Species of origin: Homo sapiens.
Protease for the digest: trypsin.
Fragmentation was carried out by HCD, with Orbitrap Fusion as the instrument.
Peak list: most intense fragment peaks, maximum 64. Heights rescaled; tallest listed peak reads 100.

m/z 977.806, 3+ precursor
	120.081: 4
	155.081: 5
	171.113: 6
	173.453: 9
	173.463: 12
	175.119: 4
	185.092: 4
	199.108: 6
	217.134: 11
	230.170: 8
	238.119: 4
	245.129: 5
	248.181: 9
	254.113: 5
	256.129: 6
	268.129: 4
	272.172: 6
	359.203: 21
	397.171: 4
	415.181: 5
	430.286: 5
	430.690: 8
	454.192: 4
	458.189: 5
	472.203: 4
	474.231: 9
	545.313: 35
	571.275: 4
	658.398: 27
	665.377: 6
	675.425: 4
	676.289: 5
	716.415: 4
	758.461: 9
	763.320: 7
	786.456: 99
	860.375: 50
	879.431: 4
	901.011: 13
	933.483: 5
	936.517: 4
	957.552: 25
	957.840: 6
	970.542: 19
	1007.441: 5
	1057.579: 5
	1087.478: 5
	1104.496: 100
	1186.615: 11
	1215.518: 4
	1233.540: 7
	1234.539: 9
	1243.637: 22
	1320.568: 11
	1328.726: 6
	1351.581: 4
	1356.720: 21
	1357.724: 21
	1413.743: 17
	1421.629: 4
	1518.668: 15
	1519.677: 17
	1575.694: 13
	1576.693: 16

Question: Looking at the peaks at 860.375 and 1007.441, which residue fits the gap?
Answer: Between the peaks lies a gap of 147.066, matching phenylalanine (F), for which the residue mass is 147.068.

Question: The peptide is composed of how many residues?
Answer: The peptide is 26 residues long.

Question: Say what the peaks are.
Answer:
m/z 1104.50: y10+
m/z 786.46: b5+
m/z 860.38: y8+
m/z 545.31: b3+
m/z 658.40: b4+
m/z 1243.64: b10+
m/z 359.20: y3+
m/z 1357.72: b11+ 13C
m/z 1356.72: b11+
m/z 970.54: b7+
m/z 1519.68: y14+ 13C
m/z 1413.74: b12+
m/z 1576.69: y15+ 13C
m/z 1518.67: y14+
m/z 1575.69: y15+
m/z 217.13: PF-CO internal
m/z 1320.57: y12+
m/z 1186.62: b9+
m/z 474.23: y4+
m/z 758.46: a5+
m/z 1234.54: y11+ 13C
m/z 430.69: y8++
m/z 230.17: cleaved tag
m/z 1233.54: y11+
m/z 763.32: y7+
m/z 1328.73: a11+
m/z 256.13: GPT internal
m/z 272.17: y2+
m/z 199.11: PT internal
m/z 171.11: GL internal
m/z 415.18: PTSE internal
m/z 155.08: GP internal
m/z 245.13: PF internal
m/z 458.19: PSSEG internal
m/z 676.29: y6+
m/z 1057.58: b8+
m/z 1007.44: y9+
m/z 1087.48: y10-NH3+
m/z 430.29: b2+
m/z 238.12: GPT-H2O internal
m/z 175.12: y1+
m/z 1215.52: y11-H2O+
m/z 185.09: PS internal
m/z 120.08: F immonium
m/z 571.28: PSSEGL internal
m/z 1421.63: y13+

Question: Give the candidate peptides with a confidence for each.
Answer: (+229.16)-SLDIQPSSEGLGPTSEPFPSSDDSPR
Estimated confidence: high, 99%